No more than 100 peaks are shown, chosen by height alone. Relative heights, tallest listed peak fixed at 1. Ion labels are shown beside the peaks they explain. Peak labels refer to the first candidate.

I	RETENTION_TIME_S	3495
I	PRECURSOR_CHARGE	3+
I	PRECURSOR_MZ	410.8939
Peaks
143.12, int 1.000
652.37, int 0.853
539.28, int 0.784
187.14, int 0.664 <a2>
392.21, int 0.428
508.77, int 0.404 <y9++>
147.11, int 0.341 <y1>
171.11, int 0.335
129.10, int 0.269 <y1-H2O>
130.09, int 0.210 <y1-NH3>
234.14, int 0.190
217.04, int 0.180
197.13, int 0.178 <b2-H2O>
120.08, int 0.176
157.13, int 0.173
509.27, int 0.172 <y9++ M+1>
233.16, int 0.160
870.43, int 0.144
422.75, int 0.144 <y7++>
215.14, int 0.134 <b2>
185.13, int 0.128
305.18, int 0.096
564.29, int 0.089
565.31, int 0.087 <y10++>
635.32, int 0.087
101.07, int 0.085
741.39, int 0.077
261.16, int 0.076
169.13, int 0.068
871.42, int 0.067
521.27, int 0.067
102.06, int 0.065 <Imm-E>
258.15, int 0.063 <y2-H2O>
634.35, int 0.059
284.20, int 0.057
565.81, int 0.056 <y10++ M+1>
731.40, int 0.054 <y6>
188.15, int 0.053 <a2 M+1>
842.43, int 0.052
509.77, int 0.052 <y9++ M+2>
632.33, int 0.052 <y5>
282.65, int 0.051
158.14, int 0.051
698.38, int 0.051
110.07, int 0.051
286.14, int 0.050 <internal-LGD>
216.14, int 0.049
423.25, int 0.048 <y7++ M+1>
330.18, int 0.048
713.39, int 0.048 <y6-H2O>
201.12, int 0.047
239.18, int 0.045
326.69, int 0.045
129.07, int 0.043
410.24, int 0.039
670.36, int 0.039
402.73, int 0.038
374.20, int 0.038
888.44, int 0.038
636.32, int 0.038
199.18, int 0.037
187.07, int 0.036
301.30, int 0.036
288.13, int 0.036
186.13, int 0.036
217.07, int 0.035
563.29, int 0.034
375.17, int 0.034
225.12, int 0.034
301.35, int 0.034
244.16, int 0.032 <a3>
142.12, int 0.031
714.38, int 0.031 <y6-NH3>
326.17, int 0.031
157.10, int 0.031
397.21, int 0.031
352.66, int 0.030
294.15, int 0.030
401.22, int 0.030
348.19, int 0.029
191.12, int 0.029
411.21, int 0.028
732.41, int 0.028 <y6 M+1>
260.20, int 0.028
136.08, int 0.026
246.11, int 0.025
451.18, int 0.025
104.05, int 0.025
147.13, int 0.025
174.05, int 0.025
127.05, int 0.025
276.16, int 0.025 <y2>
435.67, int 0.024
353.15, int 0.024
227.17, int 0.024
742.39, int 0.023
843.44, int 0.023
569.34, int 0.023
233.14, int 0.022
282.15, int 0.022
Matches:
- TLGDLVREAEK (confidence 99%)
Mods: none; Calculated monoisotopic mass: 1229.6616 Da; Error: -1.4 ppm; Measured neutral mass: 1229.660 Da; Order taken from the database: G3-D4, R7-A9
Probably co-isolated: GLLFSASK/2 at m/z 411.74, with b2 171.11, y2 234.14, b3 284.20, y3 305.18, y4 392.21, y5 539.28, y6 652.37

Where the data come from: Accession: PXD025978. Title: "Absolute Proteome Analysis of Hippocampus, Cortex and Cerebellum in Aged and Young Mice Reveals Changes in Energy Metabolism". The sample was obtained from Mus musculus. Recorded for this sample: strain: C57BL/10J; extract: SDS lysate, MED FASP LysC and trypsin digest. Protein digestion was performed with trypsin. Spectra were recorded on Q Exactive HF using HCD fragmentation.